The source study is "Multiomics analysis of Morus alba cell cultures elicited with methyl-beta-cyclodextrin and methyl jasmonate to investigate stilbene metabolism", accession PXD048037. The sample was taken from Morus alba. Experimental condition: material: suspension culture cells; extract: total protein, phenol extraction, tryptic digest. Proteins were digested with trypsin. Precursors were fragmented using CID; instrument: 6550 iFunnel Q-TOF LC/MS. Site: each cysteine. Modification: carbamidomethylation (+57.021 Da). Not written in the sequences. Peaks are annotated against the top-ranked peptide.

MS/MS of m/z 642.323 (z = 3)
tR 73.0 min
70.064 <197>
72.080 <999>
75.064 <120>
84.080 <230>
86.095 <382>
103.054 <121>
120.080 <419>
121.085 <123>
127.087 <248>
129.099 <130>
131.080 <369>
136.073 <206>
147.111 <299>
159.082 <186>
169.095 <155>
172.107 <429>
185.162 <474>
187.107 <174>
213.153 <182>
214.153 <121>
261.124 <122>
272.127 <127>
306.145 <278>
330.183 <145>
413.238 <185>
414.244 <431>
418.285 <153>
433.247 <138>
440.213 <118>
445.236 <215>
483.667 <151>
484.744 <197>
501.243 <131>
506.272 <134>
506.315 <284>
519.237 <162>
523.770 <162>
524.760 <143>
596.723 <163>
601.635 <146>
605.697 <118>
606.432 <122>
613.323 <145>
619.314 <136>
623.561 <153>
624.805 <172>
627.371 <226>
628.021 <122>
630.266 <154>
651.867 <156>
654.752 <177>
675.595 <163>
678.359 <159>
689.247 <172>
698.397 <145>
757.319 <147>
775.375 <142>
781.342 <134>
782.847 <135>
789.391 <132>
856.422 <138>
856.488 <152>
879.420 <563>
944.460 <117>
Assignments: no assignments
Rank 1: no confident match